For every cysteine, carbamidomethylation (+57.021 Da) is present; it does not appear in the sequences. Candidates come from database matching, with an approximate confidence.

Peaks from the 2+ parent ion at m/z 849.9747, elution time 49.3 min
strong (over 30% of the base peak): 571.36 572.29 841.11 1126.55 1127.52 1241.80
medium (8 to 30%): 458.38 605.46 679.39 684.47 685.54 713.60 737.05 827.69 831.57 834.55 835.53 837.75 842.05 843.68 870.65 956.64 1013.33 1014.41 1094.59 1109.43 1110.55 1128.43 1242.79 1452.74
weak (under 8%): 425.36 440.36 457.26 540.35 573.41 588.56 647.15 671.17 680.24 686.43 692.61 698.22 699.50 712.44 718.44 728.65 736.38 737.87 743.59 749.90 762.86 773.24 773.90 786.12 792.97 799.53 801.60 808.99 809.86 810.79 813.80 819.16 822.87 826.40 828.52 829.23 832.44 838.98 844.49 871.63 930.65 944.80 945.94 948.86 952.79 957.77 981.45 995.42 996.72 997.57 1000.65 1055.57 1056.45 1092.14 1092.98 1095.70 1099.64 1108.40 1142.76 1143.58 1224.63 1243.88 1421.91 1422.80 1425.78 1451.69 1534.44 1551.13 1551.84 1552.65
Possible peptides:
- LLDQSSVTHLFPITK - favoured
- LLDNTSVTHLFPITK - outside chance
Observed mass: 1697.935 Da
Ion assignments (best match):
| m/z | ion |
|---|---|
| 440.36 | y4-H2O+ |
| 458.38 | y4+ |
| 540.35 | b5-NH3+ |
| 605.46 | y5+ |
| 679.39 | y12++ |
| 718.44 | y6+ |
| 737.05 | y13++ |
| 743.59 | b7+ |
| 826.40 | b8-H2O+ |
| 841.11 | p-H2O++ |
| 956.64 | y8+ |
| 957.77 | y8+ isotope |
| 981.45 | b9+ |
| 1055.57 | y9+ |
| 1056.45 | y9+ isotope |
| 1094.59 | b10+ |
| 1095.70 | b10+ isotope |
| 1142.76 | y10+ |
| 1143.58 | y10+ isotope |
| 1224.63 | b11-NH3+ |
| 1241.80 | b11+ |
| 1242.79 | b11+ isotope |

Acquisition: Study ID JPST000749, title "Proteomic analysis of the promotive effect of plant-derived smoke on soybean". Experimental condition: organism: Glycine max (soybean). The sample was digested using trypsin. Mass spectrometer used: LTQ Orbitrap. Expect fragment mass errors of up to 0.5 m/z.